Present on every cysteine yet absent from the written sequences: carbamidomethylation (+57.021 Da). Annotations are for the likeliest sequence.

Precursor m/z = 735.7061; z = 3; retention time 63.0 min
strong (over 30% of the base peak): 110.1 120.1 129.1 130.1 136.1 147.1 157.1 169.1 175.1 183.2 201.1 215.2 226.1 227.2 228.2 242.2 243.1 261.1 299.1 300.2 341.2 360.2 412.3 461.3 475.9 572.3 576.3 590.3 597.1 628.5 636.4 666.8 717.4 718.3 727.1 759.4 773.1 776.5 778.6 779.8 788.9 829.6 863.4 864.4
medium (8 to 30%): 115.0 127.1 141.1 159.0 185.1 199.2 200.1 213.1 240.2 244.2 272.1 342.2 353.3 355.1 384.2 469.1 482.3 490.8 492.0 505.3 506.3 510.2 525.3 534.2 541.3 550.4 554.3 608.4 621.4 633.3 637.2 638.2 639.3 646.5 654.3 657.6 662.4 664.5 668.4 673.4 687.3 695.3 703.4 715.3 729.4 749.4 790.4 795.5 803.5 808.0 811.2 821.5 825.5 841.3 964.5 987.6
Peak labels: y1-H2O at 129.1; b3 at 299.1; a2 at 157.1; y5 at 461.3; y3 at 261.1; y7 at 776.5; b4 at 412.3; y8 at 863.4; y4 at 360.2; y1 at 147.1; y6 at 590.3; b14++ at 715.3; b2 at 185.1; b5 at 525.3; imm W at 159.0; b12++ or b6-NH3 at 621.4; y9 at 964.5
Proposed sequence: AINILLEGNSDTTSWETVGGK 0.99
Calculated monoisotopic mass: 2204.0961 Da; Backbone bonds with an ion: 12 of 20; Protein match: Ubiquitin-associated protein 2 (Ubap2, Q91VX2)

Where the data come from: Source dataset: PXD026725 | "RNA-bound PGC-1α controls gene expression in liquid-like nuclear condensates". The biological material was derived from Mus musculus. Proteolytic enzyme: trypsin. Fragment masses are of low resolution, good to about 0.5 m/z.